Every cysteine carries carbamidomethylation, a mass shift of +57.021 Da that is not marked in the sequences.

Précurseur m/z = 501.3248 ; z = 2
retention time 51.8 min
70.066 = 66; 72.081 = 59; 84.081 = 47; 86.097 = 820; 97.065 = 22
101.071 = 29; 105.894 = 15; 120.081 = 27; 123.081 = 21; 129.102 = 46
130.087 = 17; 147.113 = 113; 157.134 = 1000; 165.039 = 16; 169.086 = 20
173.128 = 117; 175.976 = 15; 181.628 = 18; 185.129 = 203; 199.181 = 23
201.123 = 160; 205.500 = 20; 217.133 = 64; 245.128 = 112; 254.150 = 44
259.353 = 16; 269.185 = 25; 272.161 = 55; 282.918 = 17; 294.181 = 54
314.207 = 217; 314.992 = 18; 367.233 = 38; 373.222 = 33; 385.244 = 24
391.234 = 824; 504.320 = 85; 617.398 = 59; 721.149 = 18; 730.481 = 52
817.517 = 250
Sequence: AISLLIPFK
P(correct): 99%
Chemical formula: C50H84N10O11; Share of listed intensity explained: 93%; Cleavages seen: 7 of 8; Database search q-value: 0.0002; From protein: Glycolate oxidase, subunit GlcD (ANACAC_01353, B0MCR1); Protein positions: 224-232; Measured neutral mass: 1000.635 Da; Order not fixed by the main ion series: A1-I2
Marked peaks:
  70.066 P immonium
  84.081 K-NH3 immonium
  86.097 L/I immonium
  120.081 F immonium
  129.102 y1-H2O
  130.087 y1-NH3
  147.113 y1
  157.134 a2
  173.128 int IS-CO
  185.129 b2
  201.123 int IS
  217.133 int PF-CO
  245.128 int PF
  254.150 b3-H2O
  272.161 b3
  294.181 y2
  314.207 int ISL
  367.233 b4-H2O
  373.222 y3-H2O
  385.244 b4
  391.234 y3
  504.320 y4
  617.398 y5
  730.481 y6
  817.517 y7

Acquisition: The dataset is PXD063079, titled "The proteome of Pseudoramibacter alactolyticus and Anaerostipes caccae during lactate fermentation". The study's record names Anaerostipes caccae and Pseudoramibacter alactolyticus. The sample: material: cells; time: mid-exponential phase. Digestion protease: trypsin. The spectra come from Q Exactive, and fragmentation was by HCD.